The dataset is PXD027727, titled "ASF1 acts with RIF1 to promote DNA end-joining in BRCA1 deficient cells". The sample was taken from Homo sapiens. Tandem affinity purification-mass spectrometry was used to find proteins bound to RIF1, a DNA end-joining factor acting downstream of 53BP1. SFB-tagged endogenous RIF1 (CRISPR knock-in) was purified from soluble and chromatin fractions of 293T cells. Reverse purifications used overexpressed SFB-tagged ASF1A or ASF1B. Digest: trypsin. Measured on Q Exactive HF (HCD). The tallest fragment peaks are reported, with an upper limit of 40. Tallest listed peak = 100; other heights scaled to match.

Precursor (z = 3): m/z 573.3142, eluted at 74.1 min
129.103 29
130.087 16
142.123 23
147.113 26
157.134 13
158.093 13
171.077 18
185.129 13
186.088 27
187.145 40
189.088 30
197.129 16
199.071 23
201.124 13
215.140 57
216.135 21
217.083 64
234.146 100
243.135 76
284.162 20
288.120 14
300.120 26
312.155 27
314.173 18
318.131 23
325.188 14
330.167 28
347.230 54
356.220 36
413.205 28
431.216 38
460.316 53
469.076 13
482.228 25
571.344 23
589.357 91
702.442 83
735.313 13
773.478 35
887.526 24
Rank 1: ITSELSEANALELLSK, probability 0.99
Elemental formula: C74H128N18O28 | Precursor mass error: +3.6 ppm | Cleavages seen: 10 of 15 | Source protein: Telomere-associated protein RIF1 (RIF1, Q5UIP0) | Residues: 88-103 | Measured neutral mass: 1716.921 Da
Ions assigned:
y1-H2O 129.103
y1-NH3 130.087
y1 147.113
internal AL-CO 157.134
internal AN-CO 158.093
internal TS-H2O 171.077
internal AL 185.129
internal AN 186.088
a2 187.145
internal TS 189.088
b2-H2O 197.129
internal SE-H2O 199.071
internal LS 201.124
b2 215.140
y2-H2O 216.135
internal SE 217.083
y2 234.146
internal EL 243.135
b3-H2O 284.162
internal SEA 288.120
internal TSE-H2O 300.120
internal SEL-H2O 312.155
internal ALE 314.173
internal TSE 318.131
internal SEL 330.167
y3 347.230
internal LEL 356.220
b4-H2O 413.205
b4 431.216
y4 460.316
y5-H2O 571.344
y5 589.357
y6 702.442
y7 773.478
y8 887.526